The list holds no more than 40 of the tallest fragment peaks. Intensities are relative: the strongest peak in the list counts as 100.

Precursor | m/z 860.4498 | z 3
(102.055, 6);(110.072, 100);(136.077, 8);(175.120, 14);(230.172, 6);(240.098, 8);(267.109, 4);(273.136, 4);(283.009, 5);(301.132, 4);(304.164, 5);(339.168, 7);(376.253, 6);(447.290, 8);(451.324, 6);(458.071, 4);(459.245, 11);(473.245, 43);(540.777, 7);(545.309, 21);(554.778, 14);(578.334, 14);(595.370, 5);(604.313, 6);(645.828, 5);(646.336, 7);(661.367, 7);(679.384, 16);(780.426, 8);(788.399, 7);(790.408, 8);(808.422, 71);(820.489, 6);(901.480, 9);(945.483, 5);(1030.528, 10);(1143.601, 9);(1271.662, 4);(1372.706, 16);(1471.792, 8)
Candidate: [TMTpro]-AAMTEHYVTQLELQDLQER
Confidence: 90%
Monoisotopic mass: 2578.3022 Da
Explained intensity: 86%
Backbone bonds with an ion: 16 of 18
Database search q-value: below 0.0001
Source protein: Nesprin-1 (Syne1, Q6ZWR6)
Precursor neutral mass: 2578.328 Da
Order taken from the database: Q14-D15, L16-Q17
Identified fragments: H immonium (110.072), b5 (808.422), b6++ (473.245), y4 (545.309), b4 (679.384), y11 (1372.706), y1 (175.120), b3 (578.334), b7++ (554.778), y8 (1030.528), y7 (901.480), y9 (1143.601), b5-H2O (790.408), y12 (1471.792), b2 (447.290), a5 (780.426), Y immonium (136.077), y6 (788.399), b4-H2O (661.367), b1 (376.253), E immonium (102.055), b8++ (604.313), b6 (945.483), y2 (304.164), b9-H2O++ (645.828), int(EH) (267.109), int(HY) (301.132), y10 (1271.662), int(HY-CO) (273.136)

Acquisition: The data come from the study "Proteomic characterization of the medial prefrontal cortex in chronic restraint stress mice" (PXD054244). Source species: Mus musculus. The sample: material: medial prefrontal cortex. Protein cleavage by trypsin. Spectra from Orbitrap Fusion Lumos.